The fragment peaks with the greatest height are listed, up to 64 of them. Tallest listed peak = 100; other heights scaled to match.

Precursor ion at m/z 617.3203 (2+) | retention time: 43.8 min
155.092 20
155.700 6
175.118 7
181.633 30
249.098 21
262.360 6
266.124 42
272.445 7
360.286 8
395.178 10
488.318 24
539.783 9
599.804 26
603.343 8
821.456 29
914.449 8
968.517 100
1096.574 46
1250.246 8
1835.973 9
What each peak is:
175.12 y1 +R
488.32 y4 +LSL
603.34 y5 +D
821.46 y7 +AF
968.52 y8 +F
1096.57 y9 +Q
266.12 b2 +HQ
539.78 y9-H2O++
249.10 b2-NH3
395.18 b3-H2O
Best match: HQFAFDLSLR
Conf.: secure, 99%
Modifications: none; Elemental formula: C57H84N16O15; Mass error: -3.4 ppm; Explained intensity: 70%; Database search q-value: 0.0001; Organism: Saccharomyces cerevisiae; Observed mass: 1232.626 Da; Stretches of unproven order: A4-F5, L7-L9

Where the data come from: The sample is from Saccharomyces cerevisiae. The study asks which proteins, especially retromer cargoes, accumulate in the vacuole when the retromer subunit Vps35 is missing. Vacuoles were isolated from wild-type and vps35 deletion budding yeast grown to stationary phase and compared by label-free proteomics. Experimental condition: strain: BY4741; material: isolated vacuoles; genotype: vps35 deletion; time: stationary phase. Cleavage enzyme: trypsin. Instrument: Orbitrap Eclipse, HCD.